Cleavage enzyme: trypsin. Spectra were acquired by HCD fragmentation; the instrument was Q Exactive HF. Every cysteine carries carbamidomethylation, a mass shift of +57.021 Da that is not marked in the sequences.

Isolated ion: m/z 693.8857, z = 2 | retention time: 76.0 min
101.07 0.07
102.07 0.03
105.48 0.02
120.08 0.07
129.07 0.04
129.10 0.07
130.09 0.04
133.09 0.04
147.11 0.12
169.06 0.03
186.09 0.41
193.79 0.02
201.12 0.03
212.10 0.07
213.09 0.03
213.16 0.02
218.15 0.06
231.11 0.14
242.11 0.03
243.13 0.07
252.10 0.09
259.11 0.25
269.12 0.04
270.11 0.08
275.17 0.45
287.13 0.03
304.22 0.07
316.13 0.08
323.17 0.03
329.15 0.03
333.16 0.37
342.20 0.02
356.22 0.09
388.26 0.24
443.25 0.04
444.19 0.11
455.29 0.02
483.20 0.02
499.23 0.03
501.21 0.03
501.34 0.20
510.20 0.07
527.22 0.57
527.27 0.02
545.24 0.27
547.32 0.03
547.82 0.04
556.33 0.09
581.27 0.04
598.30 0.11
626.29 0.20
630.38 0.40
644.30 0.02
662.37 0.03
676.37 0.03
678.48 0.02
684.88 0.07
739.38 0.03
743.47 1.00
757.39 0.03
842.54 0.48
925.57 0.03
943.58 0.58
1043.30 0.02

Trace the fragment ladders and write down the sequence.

With a charge of 2+, the precursor at m/z 693.8857 amounts to 1385.757 Da as a neutral molecule.

y ions read from the C-terminal end; the starting point is water plus a proton (19.018):
y1 147.11: +128.09 = K
y2 218.15: +71.04 = A
y3 275.17: +57.02 = G
y4 388.26: +113.09 = L/I
y5 501.34: +113.08 = L/I
y6 630.38: +129.04 = E
y7 743.47: +113.09 = L/I
y8 842.54: +99.07 = V
y9 943.58: +101.04 = T
Delta mass, final y ion to intact peptide (MH+): 443.18 = residues not identified by this step

b series, N-terminal end first, starting from the mass of a proton (1.007):
b2 259.11: +258.10 = tentatively E + E
b3 316.13: +57.02 = G
b4 444.19: +128.06 = Q
b5 545.24: +101.05 = T
b6 644.30: +99.06 = V
b7 757.39: +113.09 = L/I

So far the sequence reads <gap 258.10>GQTVLELLGAK, with masses in place of the unread parts. L stands for leucine or isoleucine, which have the same mass.

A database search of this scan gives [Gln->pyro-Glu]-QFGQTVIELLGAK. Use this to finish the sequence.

258.10 = [Gln->pyro-Glu]-QF (calculated 258.100)
The whole peptide comes to 1385.755 Da, against 1385.757 measured.

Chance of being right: 99%
Interpreted peaks:
mz,ion
101.07,imm(Q)
120.08,imm(F)
129.07,internal GA
129.10,y1-H2O+
130.09,y1-NH3+
147.11,y1+
186.09,internal GQ
201.12,y2-NH3+
213.16,internal VI
218.15,y2+
231.11,a2+
243.13,internal IE
259.11,b2+
269.12,internal GQT-H2O
275.17,y3+
287.13,internal GQT
316.13,b3+
333.16,internal FGQ
342.20,internal VIE
356.22,internal IEL
388.26,y4+
443.25,internal TVIE
444.19,b4+
455.29,internal VIEL
501.34,y5+
527.22,b5-H2O+
545.24,b5+
626.29,b6-H2O+
630.38,y6+
644.30,b6+
684.88,parent-H2O++
739.38,b7-H2O+
743.47,y7+
757.39,b7+
842.54,y8+
925.57,y9-H2O+
943.58,y9+